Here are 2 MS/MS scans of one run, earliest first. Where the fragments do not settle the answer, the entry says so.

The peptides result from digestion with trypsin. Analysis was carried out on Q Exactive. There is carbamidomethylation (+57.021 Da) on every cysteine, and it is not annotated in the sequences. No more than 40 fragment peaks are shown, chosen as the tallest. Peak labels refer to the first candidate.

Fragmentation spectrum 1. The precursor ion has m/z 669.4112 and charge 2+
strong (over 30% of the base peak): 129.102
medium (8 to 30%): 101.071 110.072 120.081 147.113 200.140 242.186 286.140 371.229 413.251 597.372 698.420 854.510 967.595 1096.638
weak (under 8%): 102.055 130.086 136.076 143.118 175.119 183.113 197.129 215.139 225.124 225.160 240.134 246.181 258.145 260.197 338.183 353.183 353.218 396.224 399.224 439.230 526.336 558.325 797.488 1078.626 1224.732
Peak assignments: 147.113 -> y1, 260.197 -> y2, 854.510 -> y7, 967.595 -> y8, 258.145 -> b2, 371.229 -> b3, 1078.626 -> b9, 129.102 -> y1-H2O, 130.086 -> y1-NH3, 242.186 -> y2-H2O, 240.134 -> b2-H2O, 353.218 -> b3-H2O, 102.055 -> Imm-E, 110.072 -> Imm-H
Candidates: {"KELLDTLKHLK": 0.90}
Mods: none | Chemical formula: C61H108N16O17 | Precursor mass error: +0.0 ppm

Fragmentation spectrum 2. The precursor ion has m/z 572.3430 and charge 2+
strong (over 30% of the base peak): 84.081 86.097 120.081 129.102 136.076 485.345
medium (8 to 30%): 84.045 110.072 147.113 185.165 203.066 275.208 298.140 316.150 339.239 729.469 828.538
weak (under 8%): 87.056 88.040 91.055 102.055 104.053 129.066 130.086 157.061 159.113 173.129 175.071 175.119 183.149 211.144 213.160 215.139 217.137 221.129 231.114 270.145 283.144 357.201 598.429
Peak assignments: 147.113 -> y1, 485.345 -> y4, 598.429 -> y5, 129.102 -> y1-H2O, 130.086 -> y1-NH3, 339.239 -> LPK internal, 84.081 -> Imm-K-NH3, 86.097 -> Imm-L/I, 87.056 -> Imm-N, 88.040 -> Imm-D
Candidates: {"KSDTNLPKLK": 0.50, "anything else": 0.50}